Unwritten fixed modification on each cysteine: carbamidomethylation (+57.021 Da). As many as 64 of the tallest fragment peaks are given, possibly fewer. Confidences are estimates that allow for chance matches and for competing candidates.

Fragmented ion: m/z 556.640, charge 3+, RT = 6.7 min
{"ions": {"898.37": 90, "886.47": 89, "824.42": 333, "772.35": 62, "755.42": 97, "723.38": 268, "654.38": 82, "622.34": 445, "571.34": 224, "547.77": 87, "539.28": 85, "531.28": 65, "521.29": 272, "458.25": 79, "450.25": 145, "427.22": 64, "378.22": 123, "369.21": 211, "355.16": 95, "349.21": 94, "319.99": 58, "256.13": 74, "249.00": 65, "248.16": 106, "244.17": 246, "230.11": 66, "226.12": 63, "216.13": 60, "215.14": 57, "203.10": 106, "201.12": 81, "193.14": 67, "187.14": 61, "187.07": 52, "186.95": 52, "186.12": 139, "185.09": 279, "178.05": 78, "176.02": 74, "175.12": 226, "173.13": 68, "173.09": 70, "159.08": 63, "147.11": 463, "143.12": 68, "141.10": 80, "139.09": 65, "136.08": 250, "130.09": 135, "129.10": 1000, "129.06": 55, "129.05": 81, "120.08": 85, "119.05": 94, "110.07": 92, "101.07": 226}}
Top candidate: KVETITTATTTATTTK
Estimated probability: 99%
Not ruled out: none
Modifications: none
Molecular formula: C70H126N18O28
Share of listed intensity explained: 45%
Cleavages seen: 9 of 15
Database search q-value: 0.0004
Neutral mass: 1666.898 Da
Stretches of unproven order: K1-T4, T6-T9
What each peak is:
147.11 → y1
248.16 → y2
349.21 → y3
450.25 → y4
521.29 → y5
622.34 → y6
723.38 → y7
458.25 → b4
571.34 → b5
129.10 → y1-H2O
130.09 → y1-NH3
654.38 → b6-H2O
755.42 → b7-H2O
378.22 → b7-H2O++

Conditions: The study covers Dictyostelium discoideum and Salmonella enterica subsp. enterica serovar Typhimurium str. 14028S. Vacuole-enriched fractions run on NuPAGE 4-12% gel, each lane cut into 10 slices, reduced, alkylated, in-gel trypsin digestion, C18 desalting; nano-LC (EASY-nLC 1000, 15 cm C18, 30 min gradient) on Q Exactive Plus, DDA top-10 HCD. Sample details: fraction: gel slice 3. The digesting enzyme was trypsin. For these spectra the fragmentation method was HCD.